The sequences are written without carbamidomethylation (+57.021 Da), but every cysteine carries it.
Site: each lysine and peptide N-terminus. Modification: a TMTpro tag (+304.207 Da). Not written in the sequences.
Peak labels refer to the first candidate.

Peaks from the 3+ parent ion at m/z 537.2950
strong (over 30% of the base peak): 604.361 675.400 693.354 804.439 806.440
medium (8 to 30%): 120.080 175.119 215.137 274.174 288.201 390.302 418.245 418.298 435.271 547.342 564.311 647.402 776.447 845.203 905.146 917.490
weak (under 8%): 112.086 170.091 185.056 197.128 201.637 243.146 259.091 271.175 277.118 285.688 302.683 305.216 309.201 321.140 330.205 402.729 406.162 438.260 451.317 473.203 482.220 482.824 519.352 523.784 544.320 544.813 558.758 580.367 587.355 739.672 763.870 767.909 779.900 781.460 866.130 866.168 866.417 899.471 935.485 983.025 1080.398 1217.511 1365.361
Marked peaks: 175.119: y1, 288.201: y2, 435.271: y3, 564.311: y4, 693.354: y5, 806.440: y6, 935.485: y7, 418.298: b1, 547.342: b2, 604.361: b3, 675.400: b4, 804.439: b5, 271.175: y2-NH3, 418.245: y3-NH3, 390.302: a1, 519.352: a2, 647.402: a4, 776.447: a5, 259.091: internal EE, 277.118: internal EF, 406.162: internal EEF, 112.086: R-NH3 immonium, 120.080: F immonium, 305.216: whole tag
Rank 1: LEGAEIEEFLR
Assignment confidence: secure, 99%
Other candidates: none
Modifications: only the fixed ones
Elemental formula: C66[13C]7H117N15[15N]2O23
Calculated mass: 1608.8684 Da
Precursor error: -3.2 ppm
Share of listed intensity explained: 70%
Bonds covered: 10 of 10
Source protein: 1-phosphatidylinositol 4,5-bisphosphate phosphodiesterase delta-3 (PLCD3, Q8N3E9)
Residues: 238-248
Taxon: Homo sapiens
Order not shown by the fragments: none

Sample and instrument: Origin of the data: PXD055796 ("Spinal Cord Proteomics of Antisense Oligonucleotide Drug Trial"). Organism(s): Homo sapiens. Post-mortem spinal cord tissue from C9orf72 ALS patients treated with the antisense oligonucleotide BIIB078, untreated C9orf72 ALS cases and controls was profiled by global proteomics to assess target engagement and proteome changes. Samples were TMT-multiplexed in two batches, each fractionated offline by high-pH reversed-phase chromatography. Recorded for this sample: run type: fraction series; material: spinal cord tissue; extract: high-pH reversed-phase peptide fraction; fraction: 60. The protease used was trypsin. Acquisition: HCD on Orbitrap Astral.